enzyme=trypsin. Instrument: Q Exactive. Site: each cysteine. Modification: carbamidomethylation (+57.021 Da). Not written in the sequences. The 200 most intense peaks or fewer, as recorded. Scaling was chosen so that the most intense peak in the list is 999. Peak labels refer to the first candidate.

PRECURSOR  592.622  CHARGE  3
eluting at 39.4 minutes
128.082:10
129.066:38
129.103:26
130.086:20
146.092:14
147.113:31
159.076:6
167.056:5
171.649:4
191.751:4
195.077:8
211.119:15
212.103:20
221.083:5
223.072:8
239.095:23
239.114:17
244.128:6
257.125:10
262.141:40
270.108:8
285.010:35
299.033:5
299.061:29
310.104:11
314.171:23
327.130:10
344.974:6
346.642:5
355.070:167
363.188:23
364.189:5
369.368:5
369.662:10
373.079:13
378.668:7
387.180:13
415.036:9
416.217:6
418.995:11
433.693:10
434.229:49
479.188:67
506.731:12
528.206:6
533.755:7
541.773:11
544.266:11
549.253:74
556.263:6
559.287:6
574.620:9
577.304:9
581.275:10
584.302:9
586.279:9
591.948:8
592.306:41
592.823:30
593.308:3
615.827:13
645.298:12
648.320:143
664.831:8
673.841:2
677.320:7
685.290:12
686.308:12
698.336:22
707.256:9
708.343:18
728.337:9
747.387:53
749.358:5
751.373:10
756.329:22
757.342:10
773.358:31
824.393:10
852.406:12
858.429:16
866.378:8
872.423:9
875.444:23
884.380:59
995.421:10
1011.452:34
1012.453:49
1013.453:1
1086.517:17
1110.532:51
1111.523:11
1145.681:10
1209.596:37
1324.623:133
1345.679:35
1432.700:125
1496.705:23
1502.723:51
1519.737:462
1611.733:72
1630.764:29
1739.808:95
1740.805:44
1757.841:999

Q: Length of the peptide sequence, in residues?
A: 16 amino acid residues.

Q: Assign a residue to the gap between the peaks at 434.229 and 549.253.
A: A residue mass of 115.027, that of aspartate (D), matches the observed gap of 115.024.

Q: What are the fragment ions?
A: 1519.737 (y(14)), 648.320 (y(6)), 1324.623 (b(12)-H2O), 1432.700 (y(13)), 549.253 (y(5)), 1611.733 (b(15)-H2O), 884.380 (b(8)-NH3), 747.387 (y(7)), 1502.723 (y(14)-NH3), 1110.532 (b(10)-H2O), 434.229 (y(4)), 1012.453 (b(9)-NH3), 262.141 (y(2)), 1209.596 (b(11)-H2O), 1345.679 (y(12)), 1011.452 (b(9)-H2O), 773.358 (b(7)), 147.113 (y(1)), 1630.764 (y(15)-NH3), 129.103 (y(1)-H2O), 363.188 (y(3)), 314.171 (internal VVD), 875.444 (y(8)), 1496.705 (b(14)-H2O), 698.336 (b(13)-H2O++), 756.329 (b(7)-NH3), 130.086 (y(1)-NH3), 708.343 (y(13)-NH3++), 239.114 (b(2)-H2O), 858.429 (y(8)-NH3), 615.827 (y(11)++), 387.180 (b(7)++), 685.290 (b(6)-NH3), 506.731 (b(9)-NH3++), 751.373 (y(14)-H2O++), 327.130 (b(3)-NH3), 257.125 (b(2)), 824.393 (y(15)++), 664.831 (y(12)-NH3++), 378.668 (b(7)-NH3++), 528.206 (b(5)-H2O), 416.217 (y(4)-H2O), 556.263 (b(10)-NH3++), 244.128 (y(2)-H2O), 749.358 (b(14)-NH3++), 364.189 (y(3) iso1), 1013.453 (b(9)-NH3 iso1)

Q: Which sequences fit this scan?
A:
#1 QQSSDRAQQVVDATDK 99%